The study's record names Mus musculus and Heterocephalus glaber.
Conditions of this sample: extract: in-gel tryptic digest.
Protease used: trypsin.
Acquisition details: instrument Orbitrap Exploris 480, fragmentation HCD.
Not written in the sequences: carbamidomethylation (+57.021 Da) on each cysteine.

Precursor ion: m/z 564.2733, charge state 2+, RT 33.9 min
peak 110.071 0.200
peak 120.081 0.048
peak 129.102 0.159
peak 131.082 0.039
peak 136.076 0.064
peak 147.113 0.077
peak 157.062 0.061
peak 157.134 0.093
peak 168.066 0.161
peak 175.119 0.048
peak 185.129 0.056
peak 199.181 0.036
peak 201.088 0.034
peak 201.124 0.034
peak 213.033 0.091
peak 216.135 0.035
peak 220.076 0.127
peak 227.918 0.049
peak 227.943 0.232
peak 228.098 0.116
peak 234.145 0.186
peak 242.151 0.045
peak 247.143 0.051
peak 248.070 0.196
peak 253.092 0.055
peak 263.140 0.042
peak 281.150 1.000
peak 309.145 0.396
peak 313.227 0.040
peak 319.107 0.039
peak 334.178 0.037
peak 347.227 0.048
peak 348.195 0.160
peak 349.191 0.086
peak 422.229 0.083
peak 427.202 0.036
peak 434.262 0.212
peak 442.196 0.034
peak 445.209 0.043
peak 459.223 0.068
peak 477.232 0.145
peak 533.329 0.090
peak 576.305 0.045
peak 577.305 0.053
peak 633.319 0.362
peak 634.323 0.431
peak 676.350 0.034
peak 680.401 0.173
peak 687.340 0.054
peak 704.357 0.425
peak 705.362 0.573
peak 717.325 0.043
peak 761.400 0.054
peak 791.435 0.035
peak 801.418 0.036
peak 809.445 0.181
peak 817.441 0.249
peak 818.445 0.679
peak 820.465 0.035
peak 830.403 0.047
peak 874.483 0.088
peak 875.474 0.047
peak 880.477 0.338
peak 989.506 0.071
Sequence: SCAEFVSLSK, 0.99
PTMs: only the fixed ones
Chemical formula: C48H78N12O17S
Theoretical neutral mass: 1126.5329 Da
Bond coverage: 8 of 9
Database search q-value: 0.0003
Protein: ATP synthase peripheral stalk subunit d, mitochondrial (ATP5H, G5BND2)
Protein positions: 100-109
Species: Heterocephalus glaber
Neutral mass: 1126.532 Da
Peak annotations: 120.081 is F immonium; 129.102 is y1-H2O; 147.113 is y1; 216.135 is y2-H2O; 220.076 is a2; 234.145 is y2; 248.070 is b2; 319.107 is b3; 334.178 is internal-FVS; 347.227 is y3; 434.262 is y4; 533.329 is y5; 680.401 is y6; 791.435 is y7-H2O; 809.445 is y7; 880.477 is y8